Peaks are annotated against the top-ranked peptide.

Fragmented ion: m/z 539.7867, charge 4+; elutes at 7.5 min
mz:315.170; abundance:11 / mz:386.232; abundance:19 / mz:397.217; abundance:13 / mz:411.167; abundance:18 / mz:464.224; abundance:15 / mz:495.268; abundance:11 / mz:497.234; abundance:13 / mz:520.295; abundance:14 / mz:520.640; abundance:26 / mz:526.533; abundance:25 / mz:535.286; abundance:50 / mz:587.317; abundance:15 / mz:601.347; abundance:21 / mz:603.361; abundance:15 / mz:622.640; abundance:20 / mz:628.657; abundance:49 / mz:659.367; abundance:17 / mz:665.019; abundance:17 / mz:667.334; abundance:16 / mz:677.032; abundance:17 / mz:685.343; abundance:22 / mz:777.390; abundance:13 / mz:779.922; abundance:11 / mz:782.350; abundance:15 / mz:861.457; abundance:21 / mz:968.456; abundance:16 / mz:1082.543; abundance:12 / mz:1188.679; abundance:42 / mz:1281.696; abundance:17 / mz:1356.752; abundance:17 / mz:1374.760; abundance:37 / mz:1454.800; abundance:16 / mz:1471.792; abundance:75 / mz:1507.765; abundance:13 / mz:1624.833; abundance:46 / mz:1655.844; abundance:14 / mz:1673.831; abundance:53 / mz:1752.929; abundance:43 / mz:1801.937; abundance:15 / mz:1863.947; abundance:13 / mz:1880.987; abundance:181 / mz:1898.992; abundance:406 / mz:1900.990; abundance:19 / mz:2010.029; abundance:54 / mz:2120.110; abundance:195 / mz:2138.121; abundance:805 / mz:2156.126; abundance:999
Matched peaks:
- y(5), 603.361
- y(7), 861.457
- y(8)^2+, 495.268
- y(10), 1188.679
- y(11)^2+, 659.367
- y(12), 1374.760
- y(13), 1471.792
- y(14)^2+, 779.922
- y(14)^3+, 520.295
- y(15), 1673.831
- y(16), 1801.937
- y(16)^3+, 601.347
- y(17), 1898.992
- b(6), 685.343
- b(9), 968.456
- b(14)^2+, 777.390
- b(15), 1624.833
- b(16), 1752.929
- b(18), 2010.029
- y(3)-H2O, 386.232
- y(12)-H2O, 1356.752
- y(13)-NH3, 1454.800
- y(15)-H2O, 1655.844
- y(17)-H2O, 1880.987
- b(6)-H2O, 667.334
- b(17)-H2O, 1863.947
- prec-H2O^4+, 535.286
- prec, 2156.126
Proposed peptides:
#1 EKPKDSPGEAKKEEAKEKK, firm
PTMs: none
Elemental formula: C92H158N26O33
Calculated monoisotopic mass: 2155.1485 Da
Precursor error: -14.2 ppm
Bonds covered: 14 of 18
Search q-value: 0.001
Protein: Neurofilament heavy polypeptide (Nefh, P16884)
Location: 932-950
Species: Rattus norvegicus
Residues whose order the peaks leave open: E1-K2, A10-K11, E17-K18

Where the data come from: Sample organism: Rattus norvegicus. Conditions of this sample: material: striatal slice releasate; extract: C18 microbead capture. Protease: none. The instrument in this experiment was timsTOF Pro 2.